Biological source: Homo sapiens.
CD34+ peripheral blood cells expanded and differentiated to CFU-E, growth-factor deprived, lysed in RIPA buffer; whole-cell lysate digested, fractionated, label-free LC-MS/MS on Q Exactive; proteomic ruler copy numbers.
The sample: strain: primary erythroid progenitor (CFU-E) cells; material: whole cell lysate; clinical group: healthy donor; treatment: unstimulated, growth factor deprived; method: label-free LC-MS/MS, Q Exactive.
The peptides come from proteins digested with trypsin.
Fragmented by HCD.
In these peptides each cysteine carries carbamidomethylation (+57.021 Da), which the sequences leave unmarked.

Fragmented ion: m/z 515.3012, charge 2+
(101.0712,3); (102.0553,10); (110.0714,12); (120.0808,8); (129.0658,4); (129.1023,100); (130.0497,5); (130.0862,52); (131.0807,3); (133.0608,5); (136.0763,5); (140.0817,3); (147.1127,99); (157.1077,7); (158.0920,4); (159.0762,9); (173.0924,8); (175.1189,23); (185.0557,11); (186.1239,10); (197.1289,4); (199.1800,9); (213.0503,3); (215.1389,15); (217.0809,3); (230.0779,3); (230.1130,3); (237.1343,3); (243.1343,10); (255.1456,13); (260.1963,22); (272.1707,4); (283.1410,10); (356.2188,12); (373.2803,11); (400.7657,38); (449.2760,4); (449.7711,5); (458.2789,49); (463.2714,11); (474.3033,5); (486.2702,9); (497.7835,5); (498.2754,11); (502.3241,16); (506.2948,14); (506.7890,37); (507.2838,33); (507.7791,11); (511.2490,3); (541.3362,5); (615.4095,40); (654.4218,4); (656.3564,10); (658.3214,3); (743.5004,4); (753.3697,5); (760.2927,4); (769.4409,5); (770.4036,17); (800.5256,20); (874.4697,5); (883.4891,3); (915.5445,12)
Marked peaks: {"147.1127": "y1", "260.1963": "y2", "373.2803": "y3", "502.3241": "y4", "615.4095": "y5", "743.5004": "y6", "800.5256": "y7", "400.7657": "y7²⁺", "915.5445": "y8", "458.2789": "y8²⁺", "230.0779": "b2", "770.4036": "b7", "883.4891": "b8", "129.1023": "y1-H2O", "130.0862": "y1-NH3", "449.2760": "y8-H2O²⁺", "449.7711": "y8-NH3²⁺", "213.0503": "b2-NH3", "511.2490": "b5-NH3", "753.3697": "b7-NH3", "506.2948": "precursor-H2O²⁺", "506.7890": "precursor-NH3²⁺", "186.1239": "GK internal", "215.1389": "IE-CO internal", "243.1343": "IE internal", "356.2188": "IEL internal", "102.0553": "imm E"}
Call: NN(deam)GKIELIK
Probability: 99%
Modifications: deamidation on N2; Molecular formula: C45H80N12O15; Calculated mass: 1028.5866 Da; Cleavages seen: 8 of 8; Species: Homo sapiens; Precursor neutral mass: 1028.588 Da